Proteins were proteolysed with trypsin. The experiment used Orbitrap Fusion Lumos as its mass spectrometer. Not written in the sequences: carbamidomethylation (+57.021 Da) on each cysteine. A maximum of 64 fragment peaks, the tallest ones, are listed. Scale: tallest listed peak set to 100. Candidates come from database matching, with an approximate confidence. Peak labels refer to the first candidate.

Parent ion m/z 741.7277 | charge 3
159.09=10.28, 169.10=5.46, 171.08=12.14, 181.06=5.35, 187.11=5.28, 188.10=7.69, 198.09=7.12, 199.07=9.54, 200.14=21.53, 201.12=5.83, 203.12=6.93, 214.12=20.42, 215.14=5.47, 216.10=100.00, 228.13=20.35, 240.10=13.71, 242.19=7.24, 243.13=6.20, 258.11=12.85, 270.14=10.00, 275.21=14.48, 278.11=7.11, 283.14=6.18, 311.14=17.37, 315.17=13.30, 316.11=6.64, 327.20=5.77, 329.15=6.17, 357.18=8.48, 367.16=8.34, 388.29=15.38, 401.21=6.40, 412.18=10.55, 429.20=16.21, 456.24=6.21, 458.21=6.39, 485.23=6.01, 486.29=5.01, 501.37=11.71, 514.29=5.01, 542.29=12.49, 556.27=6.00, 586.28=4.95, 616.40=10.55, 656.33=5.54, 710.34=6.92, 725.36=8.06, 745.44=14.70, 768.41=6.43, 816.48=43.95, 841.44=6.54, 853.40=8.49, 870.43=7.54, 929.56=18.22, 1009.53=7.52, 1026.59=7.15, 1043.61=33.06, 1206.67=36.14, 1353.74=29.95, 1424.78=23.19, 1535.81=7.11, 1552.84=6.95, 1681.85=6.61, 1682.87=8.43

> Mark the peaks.
275.21 y2, 388.29 y3, 501.37 y4, 616.40 y5, 745.44 y6, 816.48 y7, 929.56 y8, 1043.61 y9, 1206.67 y10, 1353.74 y11, 1424.78 y12, 1552.84 y13, 841.44 y14++, 216.10 b2, 315.17 b3, 429.20 b4, 542.29 b5, 870.43 b8, 1026.59 y9-NH3, 1535.81 y13-NH3, 768.41 y13-NH3++, 198.09 b2-H2O, 199.07 b2-NH3, 412.18 b4-NH3, 853.40 b8-NH3, 188.10 a2, 514.29 a5, 200.14 internal NI-CO, 214.12 internal NV, 215.14 internal IE-CO, 228.13 internal NI, 240.10 internal EQ-H2O, 242.19 internal LK, 243.13 internal IE, 258.11 internal EQ, 278.11 internal YN, 283.14 internal FY-CO, 311.14 internal FY, 316.11 internal AED, 327.20 internal VNI, 329.15 internal EQA, 357.18 internal NIE, 456.24 internal VNIE, 485.23 internal NIEQ

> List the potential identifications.
TNVNIEQAFYNLAEDILKK
Certainty: 99%